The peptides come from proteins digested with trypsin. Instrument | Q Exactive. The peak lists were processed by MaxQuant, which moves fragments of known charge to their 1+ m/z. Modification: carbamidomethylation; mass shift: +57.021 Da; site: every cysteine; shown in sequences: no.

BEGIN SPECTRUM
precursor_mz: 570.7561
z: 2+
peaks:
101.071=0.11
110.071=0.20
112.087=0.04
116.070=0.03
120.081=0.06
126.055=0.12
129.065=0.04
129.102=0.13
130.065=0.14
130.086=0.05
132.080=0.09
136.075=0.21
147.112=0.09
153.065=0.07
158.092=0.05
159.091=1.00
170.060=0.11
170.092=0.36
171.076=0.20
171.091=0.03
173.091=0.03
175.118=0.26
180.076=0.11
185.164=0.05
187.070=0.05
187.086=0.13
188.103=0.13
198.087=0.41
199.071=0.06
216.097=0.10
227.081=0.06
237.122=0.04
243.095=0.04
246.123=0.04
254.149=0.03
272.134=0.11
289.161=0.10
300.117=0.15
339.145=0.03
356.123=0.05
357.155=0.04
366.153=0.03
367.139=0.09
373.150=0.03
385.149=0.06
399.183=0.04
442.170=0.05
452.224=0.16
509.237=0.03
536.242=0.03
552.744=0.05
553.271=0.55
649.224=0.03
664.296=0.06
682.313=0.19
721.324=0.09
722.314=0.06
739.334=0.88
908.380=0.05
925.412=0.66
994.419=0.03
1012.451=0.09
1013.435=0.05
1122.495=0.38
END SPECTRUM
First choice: QSWGETYNR
ID confidence: confident, 99%
Not ruled out: nothing close
Modifications: none
Elemental formula: C49H69N15O17
Precursor error: -1.7 ppm
Bond coverage: 8 of 8
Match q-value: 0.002
Residues whose order the peaks leave open: none
Fragment annotation:
* 175.118 = y1
* 289.161 = y2
* 452.224 = y3
* 553.271 = y4
* 682.313 = y5
* 739.334 = y6
* 925.412 = y7
* 1012.451 = y8
* 216.097 = b2
* 158.092 = y1-NH3
* 272.134 = y2-NH3
* 536.242 = y4-NH3
* 721.324 = y6-H2O
* 722.314 = y6-NH3
* 908.380 = y7-NH3
* 198.087 = b2-H2O
* 199.071 = b2-NH3
* 385.149 = b3-NH3
* 442.170 = b4-NH3
* 101.071 = a1
* 188.103 = a2
* 187.070 = GE internal
* 373.150 = WGE internal
* 112.087 = imm(R-NH3)
* 136.075 = imm(Y)
* 159.091 = imm(W)